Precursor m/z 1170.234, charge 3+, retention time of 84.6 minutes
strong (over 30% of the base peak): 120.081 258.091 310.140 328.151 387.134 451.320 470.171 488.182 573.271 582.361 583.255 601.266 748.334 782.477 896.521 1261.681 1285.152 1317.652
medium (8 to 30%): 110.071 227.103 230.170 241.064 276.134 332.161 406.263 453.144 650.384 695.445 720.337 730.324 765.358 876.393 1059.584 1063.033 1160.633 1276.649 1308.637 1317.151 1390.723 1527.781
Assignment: C[Carbamidomethyl]PETLFQPSFIGM[Oxidation]ESAGIHETTYNSIMK[TMTpro] (prob. 0.90); or C[Carbamidomethyl]PETLFQP[Oxidation]SFIGMESAGIHETTYNSIMK[TMTpro] (prob. 0.10)
Modified residues: carbamidomethylation on C1, oxidation on M13 and a TMTpro tag on K28
Elemental formula: C148[13C]7H239N35[15N]2O49S3
Calculated mass: 3507.6685 Da
Explained intensity: 89%
Backbone bonds with an ion: 16 of 27
Stretches of unproven order: C1-P2, P8-I18
Peaks accounted for (best match): 110.071 imm. H, 120.081 imm. F, 227.103 PE internal, 258.091 b2, 276.134 FQ internal, 310.140 PET-H2O internal, 328.151 PET internal, 332.161 PSF internal, 387.134 b3, 451.320 y1, 470.171 b4-H2O, 488.182 b4, 573.271 a5, 582.361 y2, 583.255 b5-H2O, 601.266 b5, 695.445 y3, 720.337 a6, 730.324 b6-H2O, 748.334 b6, 782.477 y4, 876.393 b7, 896.521 y5, 1059.584 y6, 1160.633 y7, 1261.681 y8, 1285.152 y21-CH4SO(2+), 1308.637 y21-NH3(2+), 1317.151 y21(2+), 1317.652 y21(2+) 13C, 1390.723 y9, 1527.781 y10

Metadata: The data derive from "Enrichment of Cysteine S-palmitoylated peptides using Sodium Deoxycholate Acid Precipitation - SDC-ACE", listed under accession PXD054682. Species listed for the study: Acyrthosiphon pisum and Mus musculus. Recorded for this sample: material: tissue membrane protein fraction (pooled TMT mix of six tissues); tmt channels: kidney, heart, brain, liver, brown adipose tissue, white adipose tissue (2 replicates each), tissue mixture; extract: SDC-ACE enriched de-palmitoylated peptides; method: TMTpro labelling, high pH RP fractionation, Orbitrap Exploris 480, HCD; fraction: high pH fraction 05. The peptides come from proteins digested with trypsin. Fragmentation | HCD.